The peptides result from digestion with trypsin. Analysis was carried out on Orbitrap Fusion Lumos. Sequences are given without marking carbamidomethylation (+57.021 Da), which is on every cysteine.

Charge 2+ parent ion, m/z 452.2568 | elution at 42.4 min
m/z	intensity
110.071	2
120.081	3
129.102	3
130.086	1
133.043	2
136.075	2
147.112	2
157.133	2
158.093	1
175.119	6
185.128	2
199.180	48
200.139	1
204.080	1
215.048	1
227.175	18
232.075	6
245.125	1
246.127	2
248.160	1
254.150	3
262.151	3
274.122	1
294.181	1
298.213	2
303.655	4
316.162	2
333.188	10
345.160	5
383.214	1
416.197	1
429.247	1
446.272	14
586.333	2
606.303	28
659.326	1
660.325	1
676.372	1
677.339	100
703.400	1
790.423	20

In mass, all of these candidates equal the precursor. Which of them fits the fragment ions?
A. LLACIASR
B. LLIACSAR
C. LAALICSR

A, LLACIASR. b and y ions matched in the spectrum: 10 for A, 5 for B and 4 for C.

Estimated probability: 0.99
Peak annotations:
- 175.119: y1
- 262.151: y2
- 333.188: y3
- 446.272: y4
- 606.303: y5
- 303.655: y5(2+)
- 677.339: y6
- 790.423: y7
- 227.175: b2
- 298.213: b3
- 158.093: y1-NH3
- 245.125: y2-NH3
- 316.162: y3-NH3
- 429.247: y4-NH3
- 659.326: y6-H2O
- 199.180: a2
- 157.133: internal LA-CO
- 185.128: internal LA
- 204.080: internal AC-CO
- 232.075: internal AC
- 246.127: internal CI-CO
- 274.122: internal CI
- 345.160: internal LAC
- 416.197: internal ACIA
- 133.043: imm C(cam)